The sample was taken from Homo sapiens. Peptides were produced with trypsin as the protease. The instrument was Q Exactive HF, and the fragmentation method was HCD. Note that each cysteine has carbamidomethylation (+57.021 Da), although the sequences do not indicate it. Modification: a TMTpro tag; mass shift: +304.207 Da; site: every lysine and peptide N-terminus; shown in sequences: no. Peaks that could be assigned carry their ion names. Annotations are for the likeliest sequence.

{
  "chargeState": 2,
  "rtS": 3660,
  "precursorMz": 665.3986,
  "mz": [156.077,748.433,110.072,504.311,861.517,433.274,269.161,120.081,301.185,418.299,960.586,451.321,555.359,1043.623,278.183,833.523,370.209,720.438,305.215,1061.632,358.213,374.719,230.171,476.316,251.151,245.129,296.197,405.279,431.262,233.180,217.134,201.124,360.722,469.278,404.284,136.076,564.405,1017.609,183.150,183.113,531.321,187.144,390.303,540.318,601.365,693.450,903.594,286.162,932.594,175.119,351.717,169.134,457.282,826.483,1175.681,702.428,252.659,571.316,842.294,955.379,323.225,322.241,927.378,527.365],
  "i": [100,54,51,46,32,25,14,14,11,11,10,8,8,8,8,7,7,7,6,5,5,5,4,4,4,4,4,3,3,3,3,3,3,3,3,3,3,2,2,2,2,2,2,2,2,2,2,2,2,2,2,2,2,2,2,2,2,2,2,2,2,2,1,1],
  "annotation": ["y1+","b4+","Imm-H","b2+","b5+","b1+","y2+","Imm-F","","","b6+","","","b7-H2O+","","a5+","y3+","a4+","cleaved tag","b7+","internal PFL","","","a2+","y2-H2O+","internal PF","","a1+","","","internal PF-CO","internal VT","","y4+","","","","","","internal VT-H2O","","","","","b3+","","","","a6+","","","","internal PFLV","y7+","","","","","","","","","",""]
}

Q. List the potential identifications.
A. QAPFLVTLH, probability 99%

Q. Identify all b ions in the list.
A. b1, b2, b3, b4, b5, b6 and b7.

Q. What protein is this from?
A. Ribosomal protein S6 kinase alpha-4 (RPS6KA4, O75676), residues 94 to 102.

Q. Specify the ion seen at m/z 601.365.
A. m/z 601.365 = b3+; the first 3 residues (QAP), charge 1+.

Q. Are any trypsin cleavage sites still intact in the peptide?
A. Zero missed sites.